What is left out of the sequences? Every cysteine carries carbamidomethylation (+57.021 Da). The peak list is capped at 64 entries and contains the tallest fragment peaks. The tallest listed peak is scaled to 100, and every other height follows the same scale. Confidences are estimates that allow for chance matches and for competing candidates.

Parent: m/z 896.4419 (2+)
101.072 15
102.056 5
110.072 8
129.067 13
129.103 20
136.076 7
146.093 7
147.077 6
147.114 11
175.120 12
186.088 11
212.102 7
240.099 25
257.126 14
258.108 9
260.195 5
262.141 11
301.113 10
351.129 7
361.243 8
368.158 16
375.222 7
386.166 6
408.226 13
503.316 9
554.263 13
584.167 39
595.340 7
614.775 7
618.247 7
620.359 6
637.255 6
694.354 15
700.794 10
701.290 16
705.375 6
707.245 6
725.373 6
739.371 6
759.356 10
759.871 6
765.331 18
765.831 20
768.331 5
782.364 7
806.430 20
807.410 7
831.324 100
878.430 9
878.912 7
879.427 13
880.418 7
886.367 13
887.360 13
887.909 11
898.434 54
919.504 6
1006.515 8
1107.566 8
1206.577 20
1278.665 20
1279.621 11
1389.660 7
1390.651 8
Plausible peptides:
  EQQQGNTSITSDKLDK 0.99
Modifications: none
Chemical formula: C72H122N22O31
Calculated monoisotopic mass: 1790.8646 Da
Share of listed intensity explained: 26%
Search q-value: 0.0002
Neutral mass: 1790.869 Da
Residues whose order the peaks leave open: E1-Q2, G5-S8, S11-D12
Fragment annotation: {"Imm-Q": 101.072, "a1": 102.056, "y1-H2O": 129.103, "y1": 147.114, "b2-H2O": 240.099, "b2": 258.108, "y2": 262.141, "b3-H2O": 368.158, "y3": 375.222, "b3": 386.166, "y4": 503.316, "y6": 705.375, "b7-H2O": 768.331, "y7": 806.430, "parent-NH3^2+": 887.909, "y8": 919.504, "y12": 1278.665, "y13-NH3": 1389.660}

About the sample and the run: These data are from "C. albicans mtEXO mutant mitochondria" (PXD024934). The origin of the sample is Candida albicans. Isolated mitochondria; filter-aided sample preparation with trypsin digestion on 30 kDa spin filters; LC-MS/MS on an LTQ Orbitrap Elite. Enzymatic digestion was performed using trypsin. Measured on LTQ Orbitrap Elite (HCD).